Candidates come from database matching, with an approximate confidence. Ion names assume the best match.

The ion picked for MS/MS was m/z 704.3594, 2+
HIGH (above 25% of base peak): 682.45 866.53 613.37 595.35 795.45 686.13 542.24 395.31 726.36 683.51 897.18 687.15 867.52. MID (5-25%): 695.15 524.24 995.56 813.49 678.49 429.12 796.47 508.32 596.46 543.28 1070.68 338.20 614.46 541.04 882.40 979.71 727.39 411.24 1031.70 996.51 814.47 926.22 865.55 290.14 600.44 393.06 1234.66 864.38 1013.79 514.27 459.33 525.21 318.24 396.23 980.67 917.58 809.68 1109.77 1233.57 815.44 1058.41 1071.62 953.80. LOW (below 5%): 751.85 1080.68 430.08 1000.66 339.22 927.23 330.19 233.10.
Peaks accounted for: y2 = 338.20; y3 = 395.31; y3 isotope = 396.23; b4-H2O = 411.24; b4 = 429.12; b4 isotope = 430.08; y4 = 508.32; a5 = 514.27; b5-H2O = 524.24; b5 = 542.24; b5 isotope = 543.28; y5 = 595.35; y5 isotope = 596.46; b6 = 613.37; b6 isotope = 614.46; y6 = 682.45; y6 isotope = 683.51; b7 = 726.36; b7 isotope = 727.39; y7 = 795.45; y7 isotope = 796.47; b8 = 813.49; b8 isotope = 814.47; y8 = 866.53; y8 isotope = 867.52; b9-H2O = 882.40; y9 = 979.71; y9 isotope = 980.67; b10-H2O = 995.56; b10-H2O isotope = 996.51; b11 = 1070.68; b11 isotope = 1071.62; b12 = 1233.57; y12-H2O = 1234.66
Top hit: (+26.02)-EGSEIAISSLGYR - fairly high, 85%
Modified residues: an acetaldehyde adduct on the N-terminus
Error: +0.1 ppm
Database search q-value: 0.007
From protein: SWI/SNF complex subunit SWI3 (SWI3, P32591)
Position in protein: 655-667
Species: Saccharomyces cerevisiae
Order not shown by the fragments: E1-E4

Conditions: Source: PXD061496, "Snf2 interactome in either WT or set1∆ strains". The material is from Saccharomyces cerevisiae. Recorded for this sample: material: Snf2-GFP affinity purification; extract: GFP nanobody pull-down, in-gel trypsin digest. Proteolytic enzyme: trypsin. Source instrument: Orbitrap Fusion. Fragment m/z values are accurate only to about 0.5.